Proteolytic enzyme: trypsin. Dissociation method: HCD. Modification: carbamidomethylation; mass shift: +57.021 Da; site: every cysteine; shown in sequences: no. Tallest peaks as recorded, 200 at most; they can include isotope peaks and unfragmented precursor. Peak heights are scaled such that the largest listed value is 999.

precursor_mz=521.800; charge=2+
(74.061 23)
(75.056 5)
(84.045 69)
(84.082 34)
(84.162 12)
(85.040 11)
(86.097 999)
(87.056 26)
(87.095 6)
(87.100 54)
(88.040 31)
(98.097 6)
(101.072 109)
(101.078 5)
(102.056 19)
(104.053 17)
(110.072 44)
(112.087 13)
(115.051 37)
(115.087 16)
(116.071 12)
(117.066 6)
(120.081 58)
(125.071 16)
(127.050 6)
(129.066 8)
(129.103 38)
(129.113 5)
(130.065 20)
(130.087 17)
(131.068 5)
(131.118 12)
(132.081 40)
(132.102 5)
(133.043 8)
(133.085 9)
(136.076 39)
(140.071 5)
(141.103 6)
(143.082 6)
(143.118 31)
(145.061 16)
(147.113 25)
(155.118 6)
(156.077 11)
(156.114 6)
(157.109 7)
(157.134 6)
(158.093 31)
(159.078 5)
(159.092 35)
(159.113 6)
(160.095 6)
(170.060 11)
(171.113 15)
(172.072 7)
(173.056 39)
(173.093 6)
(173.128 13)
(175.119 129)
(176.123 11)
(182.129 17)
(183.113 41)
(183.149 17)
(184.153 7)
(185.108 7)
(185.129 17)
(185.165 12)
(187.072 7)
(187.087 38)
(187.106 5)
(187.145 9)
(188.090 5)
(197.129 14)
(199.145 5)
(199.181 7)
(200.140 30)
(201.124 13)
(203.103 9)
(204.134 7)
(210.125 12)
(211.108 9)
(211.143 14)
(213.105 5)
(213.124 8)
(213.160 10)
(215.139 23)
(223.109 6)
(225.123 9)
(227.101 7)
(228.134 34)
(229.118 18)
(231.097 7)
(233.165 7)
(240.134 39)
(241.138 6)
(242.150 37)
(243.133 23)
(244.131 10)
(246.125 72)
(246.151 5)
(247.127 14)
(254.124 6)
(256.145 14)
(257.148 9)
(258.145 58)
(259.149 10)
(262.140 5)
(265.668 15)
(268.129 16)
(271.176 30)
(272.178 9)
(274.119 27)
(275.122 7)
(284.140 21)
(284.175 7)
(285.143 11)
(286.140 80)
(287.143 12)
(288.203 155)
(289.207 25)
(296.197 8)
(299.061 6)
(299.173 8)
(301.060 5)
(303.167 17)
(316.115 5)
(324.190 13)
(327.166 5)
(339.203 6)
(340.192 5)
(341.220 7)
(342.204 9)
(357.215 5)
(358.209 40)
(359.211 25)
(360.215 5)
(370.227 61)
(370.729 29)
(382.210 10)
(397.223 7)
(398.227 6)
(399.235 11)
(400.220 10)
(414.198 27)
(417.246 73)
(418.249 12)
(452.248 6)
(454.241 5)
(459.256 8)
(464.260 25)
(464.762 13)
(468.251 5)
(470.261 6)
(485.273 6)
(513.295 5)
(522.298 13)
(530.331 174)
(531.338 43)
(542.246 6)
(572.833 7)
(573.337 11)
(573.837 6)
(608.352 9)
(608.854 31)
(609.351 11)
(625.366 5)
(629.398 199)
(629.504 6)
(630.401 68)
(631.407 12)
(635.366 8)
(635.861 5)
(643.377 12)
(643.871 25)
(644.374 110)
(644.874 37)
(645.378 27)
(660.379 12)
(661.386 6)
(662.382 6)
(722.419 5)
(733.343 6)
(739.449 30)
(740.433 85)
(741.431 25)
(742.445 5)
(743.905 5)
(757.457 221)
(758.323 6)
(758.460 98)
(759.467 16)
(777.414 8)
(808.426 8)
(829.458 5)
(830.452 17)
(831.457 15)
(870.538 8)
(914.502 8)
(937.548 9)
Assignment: DGIQVIELR 99%
Formula: C45H79N13O15
Calculated monoisotopic mass: 1041.5819 Da
Share of listed intensity explained: 64%
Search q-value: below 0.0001
Measured neutral mass: 1041.585 Da
Residues whose order the peaks leave open: D1-G2
Peaks accounted for: y1+ 175.119, y2+ 288.203, y3+ 417.246, y4+ 530.331, y4++ 265.668, y5+ 629.398, y6+ 757.457, y7+ 870.538, b2+ 173.056, b3+ 286.140, b4+ 414.198, y1-H2O+ 157.109, y1-NH3+ 158.093, y2-NH3+ 271.176, y3-H2O+ 399.235, y3-NH3+ 400.220, y6-H2O+ 739.449, y6-NH3+ 740.433, y6-H2O++ 370.227, b3-H2O+ 268.129, a1+ 88.040, a2+ 145.061, a3+ 258.145, int(GI-CO) 143.118, int(GI) 171.113, int(VI-CO) 185.165, int(QV-CO) 200.140, int(VI) 213.160, int(IE-CO) 215.139, int(IE-H2O) 225.123, int(QV) 228.134, int(IQ) 242.150, int(IE) 243.133, int(GIQ) 299.173, int(VIE-H2O) 324.190, int(IQV) 341.220, int(VIE) 342.204, int(QVIE) 470.261, immonium E-H2O 84.045, immonium L/I 86.097, immonium Q 101.072, immonium E 102.056, immonium R-NH3 112.087, immonium R 129.113, immonium L/I 13C 87.100, y1+ 13C 176.123, a3+ 13C 259.149, y2-NH3+ 13C 272.178, b3+ 13C 287.143, y2+ 13C 289.207, y6-H2O++ 13C 370.729, y3+ 13C 418.249, y4+ 13C 531.338, y5+ 13C 630.401, y5+ 13C2 631.407, y6-NH3+ 13C 741.431, y6+ 13C 758.460, y6+ 13C2 759.467